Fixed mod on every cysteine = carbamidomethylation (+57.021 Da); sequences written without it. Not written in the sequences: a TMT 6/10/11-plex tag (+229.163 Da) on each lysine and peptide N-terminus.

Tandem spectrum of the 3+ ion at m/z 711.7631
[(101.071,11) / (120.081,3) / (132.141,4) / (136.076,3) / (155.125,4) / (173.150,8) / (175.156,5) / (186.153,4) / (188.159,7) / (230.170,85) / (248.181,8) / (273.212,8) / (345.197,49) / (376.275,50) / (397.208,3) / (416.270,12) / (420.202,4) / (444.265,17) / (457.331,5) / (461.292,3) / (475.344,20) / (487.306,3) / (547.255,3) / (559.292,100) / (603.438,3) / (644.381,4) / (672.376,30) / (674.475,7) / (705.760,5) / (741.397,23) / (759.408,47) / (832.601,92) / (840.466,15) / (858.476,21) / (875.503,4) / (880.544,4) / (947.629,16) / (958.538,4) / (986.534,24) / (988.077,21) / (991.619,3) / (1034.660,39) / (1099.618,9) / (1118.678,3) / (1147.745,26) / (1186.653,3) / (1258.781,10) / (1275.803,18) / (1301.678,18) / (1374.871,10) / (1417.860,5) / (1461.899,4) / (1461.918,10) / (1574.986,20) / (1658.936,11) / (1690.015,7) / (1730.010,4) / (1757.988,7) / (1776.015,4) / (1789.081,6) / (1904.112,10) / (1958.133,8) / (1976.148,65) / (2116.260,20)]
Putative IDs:
#1 DVDLSVQLSDKVK (confident, 99%)
Molecular formula: C86[13C]12H168N19[15N]3O29 | Precursor error: +0.6 ppm | Explained intensity: 77% | Backbone bonds with an ion: 12 of 12 | Source protein: Inosine-5'-monophosphate dehydrogenase (guaB, P65169) | Residues: 29-41 | Taxon: Staphylococcus aureus | Neutral mass: 2132.267 Da | Order not shown by the fragments: none
Labelled peaks:
y1 +K: 376.275
y2 +V: 475.344
y3 +K: 832.601
y4 +D: 947.629
y5 +S: 1034.660
y6 +L: 1147.745
y7 +Q: 1275.803
y8 +V: 1374.871
y9 +S: 1461.899
y10 +L: 1574.986
y11 +D: 1690.015
y12 +V: 1789.081
b1 +D: 345.197
b2 +V: 444.265
b3 +D: 559.292
b4 +L: 672.376
b5 +S: 759.408
b6 +V: 858.476
b7 +Q: 986.534
b8 +L: 1099.618
b9 +S: 1186.653
b10 +D: 1301.678
b11 +K: 1658.936
b12 +V: 1757.988
y2-H2O: 457.331
y7-NH3: 1258.781
b5-H2O: 741.397
b6-H2O: 840.466
a2: 416.270
a4: 644.381
a7: 958.538
a12: 1730.010
precursor-H2O 3+: 705.760
immonium Q: 101.071
tag ion: 230.170

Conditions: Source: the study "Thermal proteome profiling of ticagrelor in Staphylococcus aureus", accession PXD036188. The sample was obtained from Staphylococcus aureus. The sample: tmt mix: ticagrelor doses and temperatures (2D thermal proteome profiling). The peptides come from proteins digested with trypsin. For these measurements the instrument was Q Exactive.